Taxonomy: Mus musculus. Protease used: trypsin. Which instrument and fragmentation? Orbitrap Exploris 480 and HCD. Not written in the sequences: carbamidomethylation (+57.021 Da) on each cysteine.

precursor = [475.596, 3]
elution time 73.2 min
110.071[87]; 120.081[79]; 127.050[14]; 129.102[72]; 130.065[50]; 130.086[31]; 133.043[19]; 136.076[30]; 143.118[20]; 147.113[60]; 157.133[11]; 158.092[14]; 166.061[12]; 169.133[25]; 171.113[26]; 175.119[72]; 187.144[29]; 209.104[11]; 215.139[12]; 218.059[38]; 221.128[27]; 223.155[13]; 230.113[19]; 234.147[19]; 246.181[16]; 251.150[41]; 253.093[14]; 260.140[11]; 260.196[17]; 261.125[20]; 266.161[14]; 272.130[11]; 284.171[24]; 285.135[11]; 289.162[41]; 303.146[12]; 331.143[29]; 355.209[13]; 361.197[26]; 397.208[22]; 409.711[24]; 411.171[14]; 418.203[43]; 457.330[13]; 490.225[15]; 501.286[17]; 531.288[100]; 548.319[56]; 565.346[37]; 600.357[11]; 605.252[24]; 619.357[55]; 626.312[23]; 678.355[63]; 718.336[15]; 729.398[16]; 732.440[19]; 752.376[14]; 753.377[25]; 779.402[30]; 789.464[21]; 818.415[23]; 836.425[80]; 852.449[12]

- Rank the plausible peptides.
  KLQMVEMPLAHK
P(correct): 99%
Runners-up: none

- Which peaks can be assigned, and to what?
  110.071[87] immonium H; 120.081[79] unknown; 127.050[14] unknown; 129.102[72] y_1-H2O+; 130.065[50] unknown; 130.086[31] y_1-NH3+; 133.043[19] unknown; 136.076[30] unknown; 143.118[20] unknown; 147.113[60] y_1+; 157.133[11] unknown; 158.092[14] unknown; 166.061[12] unknown; 169.133[25] unknown; 171.113[26] unknown; 175.119[72] unknown; 187.144[29] unknown; 209.104[11] unknown; 215.139[12] unknown; 218.059[38] unknown; 221.128[27] unknown; 223.155[13] unknown; 230.113[19] unknown; 234.147[19] unknown; 246.181[16] unknown; 251.150[41] unknown; 253.093[14] unknown; 260.140[11] unknown; 260.196[17] unknown; 261.125[20] unknown; 266.161[14] y_2-H2O+; 272.130[11] unknown; 284.171[24] y_2+; 285.135[11] unknown; 289.162[41] unknown; 303.146[12] unknown; 331.143[29] unknown; 355.209[13] y_3+; 361.197[26] unknown; 397.208[22] unknown; 409.711[24] unknown; 411.171[14] unknown; 418.203[43] unknown; 457.330[13] unknown; 490.225[15] unknown; 501.286[17] b_4+; 531.288[100] unknown; 548.319[56] y_5-NH3+; 565.346[37] y_5+; 600.357[11] b_5+; 605.252[24] unknown; 619.357[55] unknown; 626.312[23] unknown; 678.355[63] unknown; 718.336[15] unknown; 729.398[16] b_6+; 732.440[19] unknown; 752.376[14] unknown; 753.377[25] unknown; 779.402[30] unknown; 789.464[21] unknown; 818.415[23] unknown; 836.425[80] unknown; 852.449[12] unknown

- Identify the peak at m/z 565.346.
  The peak at m/z 565.346 is the ion y_5+, which here means the last 5 residues (PLAHK), charge 1+.

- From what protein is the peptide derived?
  Serpin H1 (Serpinh1, P19324), residues 251 to 262.

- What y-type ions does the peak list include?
  y1, y2, y3 and y5.

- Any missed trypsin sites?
  Missed sites: 1, after K1.